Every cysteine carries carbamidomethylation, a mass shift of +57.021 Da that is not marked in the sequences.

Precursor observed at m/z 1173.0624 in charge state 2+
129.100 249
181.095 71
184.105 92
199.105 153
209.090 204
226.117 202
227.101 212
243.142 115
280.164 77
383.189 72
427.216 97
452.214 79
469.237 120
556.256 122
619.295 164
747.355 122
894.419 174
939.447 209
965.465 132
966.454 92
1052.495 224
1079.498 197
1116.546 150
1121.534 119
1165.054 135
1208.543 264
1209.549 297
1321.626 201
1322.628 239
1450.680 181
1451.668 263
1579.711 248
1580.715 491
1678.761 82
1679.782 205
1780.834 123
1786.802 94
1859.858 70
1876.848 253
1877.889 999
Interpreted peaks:
226.117 b2-NH3
243.142 b2
427.216 internal EPTV
452.214 b4-NH3
469.237 b4
556.256 internal PTVEE
619.295 y5
747.355 y6
894.419 y7
965.465 y8
1079.498 y9
1208.543 y10
1209.549 y10 M+1
1321.626 y11
1322.628 y11 M+1
1450.680 y12
1579.711 y13
1678.761 y14
1859.858 y16-NH3
Best candidate: NKPEPTVEEIENAFQGNLCR
Assignment confidence: 99%
PTMs: only the fixed ones
Chemical formula: C99H157N29O35S
Calculated monoisotopic mass: 2344.1118 Da
Mass error: -0.6 ppm
Explained intensity: 41%
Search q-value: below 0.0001
Protein match: Xanthine dehydrogenase/oxidase (Xdh, Q00519)
Observed mass: 2344.110 Da

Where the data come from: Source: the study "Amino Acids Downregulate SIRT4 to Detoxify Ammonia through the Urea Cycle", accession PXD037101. Source species: Mus musculus. Sample details: material: liver; extract: carbamyl-lysine peptide immunoenrichment. Proteolysis was carried out with trypsin. The measurements used Orbitrap Fusion Lumos as the mass spectrometer and HCD for fragmentation.